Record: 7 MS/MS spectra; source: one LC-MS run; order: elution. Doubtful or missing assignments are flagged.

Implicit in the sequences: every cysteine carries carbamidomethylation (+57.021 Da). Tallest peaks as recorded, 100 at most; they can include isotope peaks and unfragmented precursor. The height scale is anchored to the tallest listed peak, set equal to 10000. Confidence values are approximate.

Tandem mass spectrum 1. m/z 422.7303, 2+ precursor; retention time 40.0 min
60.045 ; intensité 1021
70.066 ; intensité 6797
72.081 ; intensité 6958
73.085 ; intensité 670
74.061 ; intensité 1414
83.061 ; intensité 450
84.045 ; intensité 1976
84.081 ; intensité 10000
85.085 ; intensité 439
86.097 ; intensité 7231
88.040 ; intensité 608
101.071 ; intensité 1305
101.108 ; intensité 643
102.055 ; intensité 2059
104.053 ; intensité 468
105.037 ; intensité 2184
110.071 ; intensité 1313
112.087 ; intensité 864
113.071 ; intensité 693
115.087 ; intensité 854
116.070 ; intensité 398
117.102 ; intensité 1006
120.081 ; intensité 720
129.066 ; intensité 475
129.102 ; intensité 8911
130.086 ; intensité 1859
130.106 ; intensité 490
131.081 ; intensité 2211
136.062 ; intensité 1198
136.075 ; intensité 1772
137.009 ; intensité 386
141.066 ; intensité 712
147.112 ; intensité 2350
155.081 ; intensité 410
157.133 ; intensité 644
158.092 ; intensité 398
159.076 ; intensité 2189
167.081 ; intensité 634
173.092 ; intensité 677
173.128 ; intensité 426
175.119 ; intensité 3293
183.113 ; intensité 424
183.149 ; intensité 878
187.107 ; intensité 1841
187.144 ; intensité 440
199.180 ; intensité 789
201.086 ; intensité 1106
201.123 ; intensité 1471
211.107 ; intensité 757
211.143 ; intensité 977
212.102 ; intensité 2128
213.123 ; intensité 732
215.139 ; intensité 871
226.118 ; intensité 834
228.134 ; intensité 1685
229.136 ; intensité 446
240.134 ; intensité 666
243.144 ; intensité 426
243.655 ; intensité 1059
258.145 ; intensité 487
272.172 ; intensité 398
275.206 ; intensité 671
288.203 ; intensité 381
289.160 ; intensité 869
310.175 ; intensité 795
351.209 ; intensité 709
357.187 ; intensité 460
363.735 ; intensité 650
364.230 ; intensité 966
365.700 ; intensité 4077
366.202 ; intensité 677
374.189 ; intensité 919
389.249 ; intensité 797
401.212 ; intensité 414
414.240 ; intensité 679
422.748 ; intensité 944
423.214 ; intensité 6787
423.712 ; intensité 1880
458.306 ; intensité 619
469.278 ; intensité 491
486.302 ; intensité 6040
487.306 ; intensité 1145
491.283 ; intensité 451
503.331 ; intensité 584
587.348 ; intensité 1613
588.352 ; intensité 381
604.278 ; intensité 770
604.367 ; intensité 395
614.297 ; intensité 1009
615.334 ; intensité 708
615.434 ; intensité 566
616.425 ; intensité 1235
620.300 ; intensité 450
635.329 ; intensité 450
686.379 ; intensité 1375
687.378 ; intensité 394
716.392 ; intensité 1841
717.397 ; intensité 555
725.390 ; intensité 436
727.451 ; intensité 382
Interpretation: ASAEPTLR
Confidence in the match: 0.99
Annotated peaks: 60.045 immonium S, 70.066 immonium P, 74.061 immonium T, 84.045 immonium E-18, 86.097 immonium L/I, 102.055 immonium E, 112.087 immonium R-17, 131.081 a2, 141.066 b2-18, 158.092 y1-17, 159.076 b2, 175.119 y1, 212.102 b3-18, 243.655 y4^2, 288.203 y2, 389.249 y3, 469.278 y4-17, 486.302 y4, 487.306 y4 iso1, 686.379 y6, 687.378 y6 iso1

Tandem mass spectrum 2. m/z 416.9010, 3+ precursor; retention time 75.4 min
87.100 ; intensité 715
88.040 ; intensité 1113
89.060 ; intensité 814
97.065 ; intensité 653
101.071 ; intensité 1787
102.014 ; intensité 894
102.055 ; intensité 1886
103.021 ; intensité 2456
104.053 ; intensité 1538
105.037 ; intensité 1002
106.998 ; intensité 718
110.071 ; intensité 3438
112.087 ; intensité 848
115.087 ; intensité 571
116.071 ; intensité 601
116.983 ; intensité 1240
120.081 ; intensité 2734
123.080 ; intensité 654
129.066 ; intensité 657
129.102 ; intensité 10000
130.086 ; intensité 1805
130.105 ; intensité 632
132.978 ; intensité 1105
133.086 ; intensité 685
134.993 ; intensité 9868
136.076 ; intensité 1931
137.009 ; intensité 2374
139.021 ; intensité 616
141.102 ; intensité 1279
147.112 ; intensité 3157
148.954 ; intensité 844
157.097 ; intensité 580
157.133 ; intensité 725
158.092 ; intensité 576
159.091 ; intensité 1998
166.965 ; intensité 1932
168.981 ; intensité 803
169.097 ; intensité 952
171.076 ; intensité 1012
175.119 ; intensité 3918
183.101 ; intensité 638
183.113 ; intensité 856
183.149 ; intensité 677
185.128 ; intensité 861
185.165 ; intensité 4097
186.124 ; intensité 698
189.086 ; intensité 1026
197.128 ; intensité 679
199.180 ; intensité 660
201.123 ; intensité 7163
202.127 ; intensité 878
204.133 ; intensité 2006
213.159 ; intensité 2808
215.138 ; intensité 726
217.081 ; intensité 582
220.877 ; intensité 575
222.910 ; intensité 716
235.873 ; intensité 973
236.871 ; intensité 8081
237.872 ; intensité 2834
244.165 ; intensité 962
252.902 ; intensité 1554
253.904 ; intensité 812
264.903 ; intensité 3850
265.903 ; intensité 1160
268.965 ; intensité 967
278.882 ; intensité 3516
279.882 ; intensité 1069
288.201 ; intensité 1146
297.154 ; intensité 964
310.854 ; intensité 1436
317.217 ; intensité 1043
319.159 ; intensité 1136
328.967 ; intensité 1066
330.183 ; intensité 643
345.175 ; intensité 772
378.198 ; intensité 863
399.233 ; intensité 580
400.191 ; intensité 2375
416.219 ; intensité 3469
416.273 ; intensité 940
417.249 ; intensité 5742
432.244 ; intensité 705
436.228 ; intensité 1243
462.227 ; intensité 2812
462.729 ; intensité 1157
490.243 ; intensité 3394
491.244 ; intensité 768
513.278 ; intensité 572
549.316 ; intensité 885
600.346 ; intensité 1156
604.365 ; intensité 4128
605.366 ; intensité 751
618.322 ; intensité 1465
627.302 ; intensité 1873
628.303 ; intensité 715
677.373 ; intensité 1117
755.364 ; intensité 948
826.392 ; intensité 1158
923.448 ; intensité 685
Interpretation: VLLPAQHPMSR
Confidence in the match: 0.99
Annotated peaks: 101.071 immonium Q, 104.053 immonium M, 110.071 immonium H, 112.087 immonium R-17, 158.092 y1-17, 175.119 y1, 185.165 a2, 213.159 b2, 462.227 y8^2, 462.729 y8^2 iso1, 490.243 y4, 491.244 y4 iso1, 627.302 y5, 628.303 y5 iso1, 755.364 y6, 826.392 y7, 923.448 y8

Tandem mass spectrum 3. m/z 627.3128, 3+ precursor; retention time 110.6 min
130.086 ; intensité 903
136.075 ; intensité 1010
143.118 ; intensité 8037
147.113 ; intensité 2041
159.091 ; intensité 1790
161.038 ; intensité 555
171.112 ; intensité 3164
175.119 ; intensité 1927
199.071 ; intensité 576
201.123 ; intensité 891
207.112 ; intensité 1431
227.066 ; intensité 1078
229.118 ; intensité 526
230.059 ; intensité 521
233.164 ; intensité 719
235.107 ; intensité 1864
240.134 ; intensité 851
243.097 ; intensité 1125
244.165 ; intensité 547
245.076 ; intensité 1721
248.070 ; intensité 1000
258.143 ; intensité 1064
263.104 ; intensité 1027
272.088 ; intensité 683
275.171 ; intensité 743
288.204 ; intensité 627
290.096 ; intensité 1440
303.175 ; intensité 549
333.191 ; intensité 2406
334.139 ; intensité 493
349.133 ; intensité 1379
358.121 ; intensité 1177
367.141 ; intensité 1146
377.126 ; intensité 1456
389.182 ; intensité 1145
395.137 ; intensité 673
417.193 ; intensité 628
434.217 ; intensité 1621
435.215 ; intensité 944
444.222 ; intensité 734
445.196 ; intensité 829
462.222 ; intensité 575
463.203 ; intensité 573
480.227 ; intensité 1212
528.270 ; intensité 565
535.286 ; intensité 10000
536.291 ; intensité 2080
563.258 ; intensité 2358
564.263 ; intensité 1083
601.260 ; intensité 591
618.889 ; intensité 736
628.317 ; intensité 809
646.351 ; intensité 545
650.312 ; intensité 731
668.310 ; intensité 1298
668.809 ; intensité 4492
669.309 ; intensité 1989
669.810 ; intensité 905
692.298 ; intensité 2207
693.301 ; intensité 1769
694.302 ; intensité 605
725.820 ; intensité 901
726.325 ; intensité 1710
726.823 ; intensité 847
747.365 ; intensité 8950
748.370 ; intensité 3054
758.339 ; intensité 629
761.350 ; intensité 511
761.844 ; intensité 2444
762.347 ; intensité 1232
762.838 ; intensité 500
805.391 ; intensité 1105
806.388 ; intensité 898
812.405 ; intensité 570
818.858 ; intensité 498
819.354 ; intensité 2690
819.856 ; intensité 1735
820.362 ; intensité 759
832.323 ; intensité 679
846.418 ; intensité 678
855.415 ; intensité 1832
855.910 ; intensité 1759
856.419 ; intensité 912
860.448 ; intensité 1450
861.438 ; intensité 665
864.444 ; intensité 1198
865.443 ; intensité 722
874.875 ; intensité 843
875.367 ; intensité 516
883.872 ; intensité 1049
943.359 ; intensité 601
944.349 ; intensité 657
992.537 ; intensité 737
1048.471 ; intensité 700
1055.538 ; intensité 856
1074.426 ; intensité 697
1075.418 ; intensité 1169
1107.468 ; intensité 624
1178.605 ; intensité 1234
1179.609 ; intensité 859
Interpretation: GLSSDLEGEKTTSLEWK
Confidence in the match: 0.99
Annotated peaks: 130.086 y1-17, 143.118 a2, 147.113 y1, 159.091 immonium W, 171.112 b2, 240.134 b3-18, 258.143 b3, 272.088 internal SSD-18, 290.096 internal SSD, 333.191 y2, 444.222 y3-18, 846.418 y15-18^2, 855.415 y15^2, 855.910 y15^2 iso1, 856.419 y15^2 iso2, 864.444 y7, 865.443 y7 iso1, 992.537 y8, 1178.605 y10, 1179.609 y10 iso1

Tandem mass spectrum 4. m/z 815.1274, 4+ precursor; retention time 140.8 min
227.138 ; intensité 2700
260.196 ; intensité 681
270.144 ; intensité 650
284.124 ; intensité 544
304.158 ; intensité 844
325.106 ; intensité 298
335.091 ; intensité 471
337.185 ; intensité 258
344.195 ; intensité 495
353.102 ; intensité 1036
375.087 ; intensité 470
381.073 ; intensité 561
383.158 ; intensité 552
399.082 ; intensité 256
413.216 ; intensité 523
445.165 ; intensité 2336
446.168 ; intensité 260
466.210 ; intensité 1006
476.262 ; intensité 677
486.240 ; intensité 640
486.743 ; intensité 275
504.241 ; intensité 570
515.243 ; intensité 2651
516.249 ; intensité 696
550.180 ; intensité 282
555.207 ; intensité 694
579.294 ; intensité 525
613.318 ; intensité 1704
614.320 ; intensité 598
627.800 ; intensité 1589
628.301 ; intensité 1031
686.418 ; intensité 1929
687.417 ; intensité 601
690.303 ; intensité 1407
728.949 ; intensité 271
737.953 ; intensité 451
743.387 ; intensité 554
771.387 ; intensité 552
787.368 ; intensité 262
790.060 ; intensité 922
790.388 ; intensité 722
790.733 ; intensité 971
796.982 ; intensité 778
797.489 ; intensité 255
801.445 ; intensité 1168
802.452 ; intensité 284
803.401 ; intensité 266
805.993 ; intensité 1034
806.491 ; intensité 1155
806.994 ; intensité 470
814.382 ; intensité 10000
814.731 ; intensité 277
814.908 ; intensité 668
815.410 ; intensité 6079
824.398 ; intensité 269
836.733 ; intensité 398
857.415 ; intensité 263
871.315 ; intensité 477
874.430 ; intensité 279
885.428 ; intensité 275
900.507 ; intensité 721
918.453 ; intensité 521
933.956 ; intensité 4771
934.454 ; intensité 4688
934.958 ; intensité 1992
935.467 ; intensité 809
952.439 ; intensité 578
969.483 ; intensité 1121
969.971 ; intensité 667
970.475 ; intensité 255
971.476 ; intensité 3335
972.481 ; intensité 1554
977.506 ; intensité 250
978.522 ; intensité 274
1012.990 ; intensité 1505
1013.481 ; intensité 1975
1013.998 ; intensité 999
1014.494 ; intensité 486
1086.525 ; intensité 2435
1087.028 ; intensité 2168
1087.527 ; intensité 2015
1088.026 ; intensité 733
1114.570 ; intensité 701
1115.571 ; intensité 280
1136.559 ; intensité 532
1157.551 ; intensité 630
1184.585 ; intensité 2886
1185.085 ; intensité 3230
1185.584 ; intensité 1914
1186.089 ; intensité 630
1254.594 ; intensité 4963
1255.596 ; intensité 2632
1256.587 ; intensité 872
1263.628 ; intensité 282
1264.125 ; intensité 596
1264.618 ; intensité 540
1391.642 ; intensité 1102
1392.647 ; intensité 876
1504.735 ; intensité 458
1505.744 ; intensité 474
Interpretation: LCS[Phospho]QYGTPVFSAPGHALHPGEPALGEAEER
Confidence in the match: 0.40
Alternatives: LCSQY[Phospho]GTPVFSAPGHALHPGEPALGEAEER [0.40]; LCSQYGT[Phospho]PVFSAPGHALHPGEPALGEAEER [0.20]
Positional isomers that this scan does not fully resolve.
Annotated peaks (first sequence): 284.124 internal PGE, 304.158 y2, 344.195 internal PVF, 476.262 internal PGHAL, 486.240 y9^2, 486.743 y9^2 iso1, 504.241 y4, 613.318 internal PGHALH, 614.320 internal PGHALH iso1, 627.800 y12^2, 628.301 y12^2 iso1, 690.303 y6, 790.060 y23^3, 790.388 y23^3 iso1, 874.430 y8, 885.428 y17^2, 933.956 y18^2, 934.454 y18^2 iso1, 934.958 y18^2 iso2, 935.467 y18^2 iso3, 969.483 y19^2, 971.476 y9, 972.481 y9 iso1, 1012.990 y20^2, 1086.525 y21^2, 1087.028 y21^2 iso1, 1087.527 y21^2 iso2, 1088.026 y21^2 iso3, 1157.551 y11, 1184.585 y23^2, 1185.085 y23^2 iso1, 1185.584 y23^2 iso2, 1186.089 y23^2 iso3, 1254.594 y12, 1255.596 y12 iso1, 1263.628 y25^2, 1264.125 b25-98^2, 1264.618 b25-98^2 iso1, 1391.642 y13, 1392.647 y13 iso1, 1504.735 y14, 1505.744 y14 iso1

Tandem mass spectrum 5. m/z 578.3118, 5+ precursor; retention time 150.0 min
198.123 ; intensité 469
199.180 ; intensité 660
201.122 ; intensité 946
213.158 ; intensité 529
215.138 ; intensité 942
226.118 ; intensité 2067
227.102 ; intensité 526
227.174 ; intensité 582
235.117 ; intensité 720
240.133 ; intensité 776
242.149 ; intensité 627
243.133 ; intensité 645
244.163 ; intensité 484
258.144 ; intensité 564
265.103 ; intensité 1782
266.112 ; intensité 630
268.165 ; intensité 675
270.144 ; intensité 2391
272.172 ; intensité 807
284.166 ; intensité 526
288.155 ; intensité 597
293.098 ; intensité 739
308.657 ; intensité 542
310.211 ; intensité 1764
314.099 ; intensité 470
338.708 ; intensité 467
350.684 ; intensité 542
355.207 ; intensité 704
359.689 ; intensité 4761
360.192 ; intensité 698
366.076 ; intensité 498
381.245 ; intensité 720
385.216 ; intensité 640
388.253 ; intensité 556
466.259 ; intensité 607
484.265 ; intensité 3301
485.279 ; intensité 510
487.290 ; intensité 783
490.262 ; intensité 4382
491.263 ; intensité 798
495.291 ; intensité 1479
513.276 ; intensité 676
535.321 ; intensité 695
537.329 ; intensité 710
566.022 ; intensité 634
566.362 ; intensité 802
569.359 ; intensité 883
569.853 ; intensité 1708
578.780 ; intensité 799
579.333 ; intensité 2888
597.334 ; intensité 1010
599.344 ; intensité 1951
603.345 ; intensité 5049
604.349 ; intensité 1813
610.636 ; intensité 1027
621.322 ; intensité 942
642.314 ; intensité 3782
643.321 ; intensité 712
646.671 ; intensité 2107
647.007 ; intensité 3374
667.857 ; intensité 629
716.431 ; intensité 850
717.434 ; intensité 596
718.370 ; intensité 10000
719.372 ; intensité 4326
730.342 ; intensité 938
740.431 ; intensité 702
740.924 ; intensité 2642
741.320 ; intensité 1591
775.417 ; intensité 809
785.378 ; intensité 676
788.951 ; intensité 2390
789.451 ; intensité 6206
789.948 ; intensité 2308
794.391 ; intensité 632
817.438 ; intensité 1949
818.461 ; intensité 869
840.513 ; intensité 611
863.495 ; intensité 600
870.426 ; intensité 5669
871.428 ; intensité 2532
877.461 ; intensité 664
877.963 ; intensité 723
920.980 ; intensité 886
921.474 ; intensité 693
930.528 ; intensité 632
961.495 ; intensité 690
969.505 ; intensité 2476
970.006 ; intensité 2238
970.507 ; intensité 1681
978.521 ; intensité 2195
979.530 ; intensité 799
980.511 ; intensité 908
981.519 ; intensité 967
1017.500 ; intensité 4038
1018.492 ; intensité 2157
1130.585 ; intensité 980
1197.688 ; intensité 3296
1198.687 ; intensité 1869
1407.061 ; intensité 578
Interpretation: SSLPVLQGPAPSGFSQHPGLLVPHTHAR
Confidence in the match: 0.90
Annotated peaks: 226.118 internal GPA, 240.133 y6^3, 268.165 internal PGL, 270.144 b3-18, 288.155 b3, 310.211 internal LPV, 350.684 y6-18^2, 359.689 y6^2, 360.192 y6^2 iso1, 466.259 b5-18, 484.265 y4, 495.291 internal PVLQG, 599.344 y11^2, 621.322 y5, 646.671 y18^3, 647.007 y18^3 iso1, 718.370 y6, 719.372 y6 iso1, 775.417 y14^2, 817.438 y7, 877.461 y16^2, 877.963 y16^2 iso1, 920.980 y17^2, 921.474 y17^2 iso1, 930.528 y8, 969.505 y18^2, 970.006 y18^2 iso1, 970.507 y18^2 iso2, 1197.688 y11, 1198.687 y11 iso1

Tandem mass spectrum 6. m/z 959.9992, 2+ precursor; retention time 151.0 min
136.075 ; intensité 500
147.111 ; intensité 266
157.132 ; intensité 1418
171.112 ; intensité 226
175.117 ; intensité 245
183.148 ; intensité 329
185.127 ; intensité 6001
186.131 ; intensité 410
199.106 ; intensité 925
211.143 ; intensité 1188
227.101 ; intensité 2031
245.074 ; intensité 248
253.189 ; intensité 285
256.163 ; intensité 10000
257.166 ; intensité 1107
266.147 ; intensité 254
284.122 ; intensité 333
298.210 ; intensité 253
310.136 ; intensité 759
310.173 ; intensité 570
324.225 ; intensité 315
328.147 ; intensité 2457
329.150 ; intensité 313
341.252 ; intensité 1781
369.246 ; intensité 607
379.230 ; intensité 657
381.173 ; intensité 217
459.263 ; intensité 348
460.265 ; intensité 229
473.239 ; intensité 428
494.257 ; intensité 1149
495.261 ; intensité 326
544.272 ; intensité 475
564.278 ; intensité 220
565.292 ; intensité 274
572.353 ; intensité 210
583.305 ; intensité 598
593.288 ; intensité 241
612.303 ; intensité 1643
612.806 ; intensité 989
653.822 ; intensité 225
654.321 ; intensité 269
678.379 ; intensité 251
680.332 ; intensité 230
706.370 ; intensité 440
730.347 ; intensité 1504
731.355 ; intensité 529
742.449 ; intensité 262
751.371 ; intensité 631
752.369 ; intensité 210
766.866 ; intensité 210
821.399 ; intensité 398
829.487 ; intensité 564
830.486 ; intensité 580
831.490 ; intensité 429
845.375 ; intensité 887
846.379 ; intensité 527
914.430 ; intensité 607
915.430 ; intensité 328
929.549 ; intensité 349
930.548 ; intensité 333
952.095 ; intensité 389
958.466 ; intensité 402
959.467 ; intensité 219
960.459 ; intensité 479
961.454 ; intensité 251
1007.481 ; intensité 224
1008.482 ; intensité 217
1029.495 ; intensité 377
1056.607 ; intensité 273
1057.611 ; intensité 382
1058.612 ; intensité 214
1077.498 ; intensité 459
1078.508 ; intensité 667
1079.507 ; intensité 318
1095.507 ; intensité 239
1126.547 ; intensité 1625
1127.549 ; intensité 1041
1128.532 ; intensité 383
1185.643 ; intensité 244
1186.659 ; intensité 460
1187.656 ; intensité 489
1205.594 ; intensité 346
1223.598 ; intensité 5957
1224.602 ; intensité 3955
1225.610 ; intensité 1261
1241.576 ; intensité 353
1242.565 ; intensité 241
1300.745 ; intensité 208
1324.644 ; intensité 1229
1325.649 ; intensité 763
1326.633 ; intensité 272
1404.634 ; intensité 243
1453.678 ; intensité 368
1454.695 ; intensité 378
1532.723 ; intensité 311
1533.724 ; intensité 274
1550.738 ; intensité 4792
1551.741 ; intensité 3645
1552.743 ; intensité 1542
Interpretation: LAALPETPPAIDWAYYK
Confidence in the match: 0.99
Annotated peaks: 136.075 immonium Y, 147.111 y1, 157.132 a2, 171.112 internal TP-28, 183.148 internal LP-28, 185.127 b2, 186.131 b2 iso1, 199.106 internal TP, 211.143 internal LP, 227.101 internal PE, 256.163 b3, 257.166 b3 iso1, 266.147 internal PPA, 310.136 internal PET-18, 310.173 y2, 328.147 internal PET, 329.150 internal PET iso1, 341.252 a4, 369.246 b4, 379.230 internal PPAI, 473.239 y3, 494.257 internal PPAID, 495.261 internal PPAID iso1, 544.272 y4, 593.288 internal PETPPA, 612.303 y10^2, 612.806 y10^2 iso1, 653.822 y11-18^2, 654.321 internal PAIDWA, 678.379 b7-18, 680.332 internal PPAIDW, 730.347 y5, 731.355 y5 iso1, 766.866 y13-18^2, 845.375 y6, 846.379 y6 iso1, 1029.495 y8, 1056.607 b11-18, 1126.547 y9, 1127.549 y9 iso1, 1205.594 y10-18, 1223.598 y10, 1224.602 y10 iso1, 1225.610 y10 iso2, 1324.644 y11, 1325.649 y11 iso1, 1453.678 y12, 1532.723 y13-18, 1533.724 y13-18 iso1, 1550.738 y13, 1551.741 y13 iso1, 1552.743 y13 iso2

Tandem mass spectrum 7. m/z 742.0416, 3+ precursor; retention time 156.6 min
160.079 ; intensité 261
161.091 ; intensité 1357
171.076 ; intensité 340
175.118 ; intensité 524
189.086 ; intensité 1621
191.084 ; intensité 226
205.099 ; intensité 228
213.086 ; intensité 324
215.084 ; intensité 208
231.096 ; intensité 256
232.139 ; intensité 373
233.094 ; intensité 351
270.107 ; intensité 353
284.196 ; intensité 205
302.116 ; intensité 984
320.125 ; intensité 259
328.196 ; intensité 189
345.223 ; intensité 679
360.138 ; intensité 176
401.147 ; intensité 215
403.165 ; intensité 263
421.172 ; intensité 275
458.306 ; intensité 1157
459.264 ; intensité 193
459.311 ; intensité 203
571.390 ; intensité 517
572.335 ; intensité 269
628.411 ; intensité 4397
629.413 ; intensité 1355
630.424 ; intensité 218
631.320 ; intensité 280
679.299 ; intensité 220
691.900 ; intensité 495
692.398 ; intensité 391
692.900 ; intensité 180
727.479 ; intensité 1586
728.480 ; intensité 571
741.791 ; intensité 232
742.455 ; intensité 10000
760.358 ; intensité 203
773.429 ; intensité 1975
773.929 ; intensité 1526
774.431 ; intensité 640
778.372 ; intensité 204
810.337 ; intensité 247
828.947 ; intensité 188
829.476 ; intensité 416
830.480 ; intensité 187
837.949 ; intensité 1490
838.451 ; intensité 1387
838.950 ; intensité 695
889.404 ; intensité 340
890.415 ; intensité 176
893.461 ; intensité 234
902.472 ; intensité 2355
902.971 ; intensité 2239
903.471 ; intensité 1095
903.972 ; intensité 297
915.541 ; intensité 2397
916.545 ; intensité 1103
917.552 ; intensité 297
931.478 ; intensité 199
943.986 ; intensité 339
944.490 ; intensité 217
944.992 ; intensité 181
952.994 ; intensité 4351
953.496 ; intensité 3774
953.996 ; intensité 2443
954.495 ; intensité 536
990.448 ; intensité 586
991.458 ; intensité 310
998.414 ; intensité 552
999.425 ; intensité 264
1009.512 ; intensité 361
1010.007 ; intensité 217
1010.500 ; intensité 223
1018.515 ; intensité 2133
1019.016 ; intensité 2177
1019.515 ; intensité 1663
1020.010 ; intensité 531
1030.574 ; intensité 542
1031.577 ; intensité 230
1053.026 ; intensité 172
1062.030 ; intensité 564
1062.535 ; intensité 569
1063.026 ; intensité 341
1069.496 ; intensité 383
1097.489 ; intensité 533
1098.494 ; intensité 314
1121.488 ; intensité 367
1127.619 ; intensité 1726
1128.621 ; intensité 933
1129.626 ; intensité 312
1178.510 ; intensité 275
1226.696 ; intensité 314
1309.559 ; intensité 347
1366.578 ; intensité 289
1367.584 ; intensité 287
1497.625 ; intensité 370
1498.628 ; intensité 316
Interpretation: TSMTEEYRVPDGMVGLIIGR
Confidence in the match: 0.99
Annotated peaks: 161.091 a2, 171.076 b2-18, 175.118 y1, 189.086 b2, 205.099 internal MT-28, 213.086 internal PD, 215.084 internal MT-18, 231.096 internal TE, 232.139 y2, 233.094 internal MT, 270.107 internal PDG, 284.196 internal GLI, 302.116 b3-18, 320.125 b3, 328.196 y3-17, 345.223 y3, 360.138 internal TEE, 401.147 internal PDGM, 403.165 b4-18, 421.172 b4, 458.306 y4, 459.311 y4 iso1, 571.390 y5, 628.411 y6, 629.413 y6 iso1, 691.900 y13^2, 692.398 y13^2 iso1, 692.900 y13^2 iso2, 727.479 y7, 728.480 y7 iso1, 773.429 y14^2, 773.929 y14^2 iso1, 774.431 y14^2 iso2, 828.947 y15-18^2, 837.949 y15^2, 838.451 y15^2 iso1, 838.950 y15^2 iso2, 893.461 y16-18^2, 902.472 y16^2, 902.971 y16^2 iso1, 903.471 y16^2 iso2, 903.972 y16^2 iso3, 915.541 y9, 916.545 y9 iso1, 917.552 y9 iso2, 943.986 y17-18^2, 944.490 y17-18^2 iso1, 944.992 y17-18^2 iso2, 952.994 y17^2, 953.496 y17^2 iso1, 953.996 y17^2 iso2, 954.495 y17^2 iso3, 998.414 b8, 999.425 b8 iso1, 1009.512 y18-18^2, 1010.007 y18-18^2 iso1, 1010.500 y18-18^2 iso2, 1018.515 y18^2, 1019.016 y18^2 iso1, 1019.515 y18^2 iso2, 1020.010 y18^2 iso3, 1030.574 y10, 1031.577 y10 iso1, 1053.026 y19-18^2, 1062.030 y19^2, 1062.535 y19^2 iso1, 1069.496 a9, 1097.489 b9, 1098.494 b9 iso1, 1127.619 y11, 1128.621 y11 iso1, 1129.626 y11 iso2, 1226.696 y12, 1309.559 b11, 1366.578 b12, 1367.584 b12 iso1, 1497.625 b13, 1498.628 b13 iso1

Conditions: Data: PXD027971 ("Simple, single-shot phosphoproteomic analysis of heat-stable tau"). Organisms in this study: Macaca mulatta and Rattus norvegicus. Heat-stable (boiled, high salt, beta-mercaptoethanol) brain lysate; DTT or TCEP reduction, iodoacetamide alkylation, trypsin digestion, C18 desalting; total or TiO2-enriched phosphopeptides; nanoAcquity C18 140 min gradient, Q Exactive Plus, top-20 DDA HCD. Sample details: material: dorsolateral prefrontal cortex; time: 28.6 years of age; age group: aged; extract: heat-stable fraction, total lysate (unenriched). Proteins were cut into peptides with trypsin.